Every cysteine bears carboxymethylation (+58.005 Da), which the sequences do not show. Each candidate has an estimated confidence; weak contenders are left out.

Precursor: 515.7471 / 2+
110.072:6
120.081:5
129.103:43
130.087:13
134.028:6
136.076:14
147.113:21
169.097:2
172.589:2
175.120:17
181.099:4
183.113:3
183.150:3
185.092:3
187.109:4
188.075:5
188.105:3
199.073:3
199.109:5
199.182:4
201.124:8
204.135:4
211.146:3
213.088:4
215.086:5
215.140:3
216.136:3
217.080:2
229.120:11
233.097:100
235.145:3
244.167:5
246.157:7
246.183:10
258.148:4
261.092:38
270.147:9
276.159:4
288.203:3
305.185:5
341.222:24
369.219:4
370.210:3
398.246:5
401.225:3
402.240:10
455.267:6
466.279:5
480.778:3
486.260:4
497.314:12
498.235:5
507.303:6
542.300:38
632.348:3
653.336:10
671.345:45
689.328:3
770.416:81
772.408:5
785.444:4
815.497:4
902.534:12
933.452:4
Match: CVVESGGPPK - firm, 99%
Mods: only the fixed ones; Error: -0.4 ppm; Source protein: Neogenin (NEO1, Q92859); Precursor neutral mass: 1029.480 Da; Order not fixed by the main ion series: C1-V2
Annotation: a2 (233.097), y8 (770.416), y7 (671.345), y1-H2O (129.103), b2 (261.092), y6 (542.300), y3 (341.222), y1 (147.113), y1-NH3 (130.087), internal-VE (229.120), y7-H2O (653.336), internal-VE-CO (201.124), y5 (455.267), a1 (134.028), y4 (398.246), y2 (244.167)

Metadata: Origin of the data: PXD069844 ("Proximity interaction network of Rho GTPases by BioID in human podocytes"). Sample organism: Homo sapiens. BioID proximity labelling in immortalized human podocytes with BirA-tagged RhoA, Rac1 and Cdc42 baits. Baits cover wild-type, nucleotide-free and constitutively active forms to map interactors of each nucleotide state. Sample details: material: immortalized podocytes, streptavidin pulldown; treatment: BioID bait Rac1; genotype: nucleotide-free mutant. Peptides were produced with trypsin as the protease. Recorded on Orbitrap Fusion.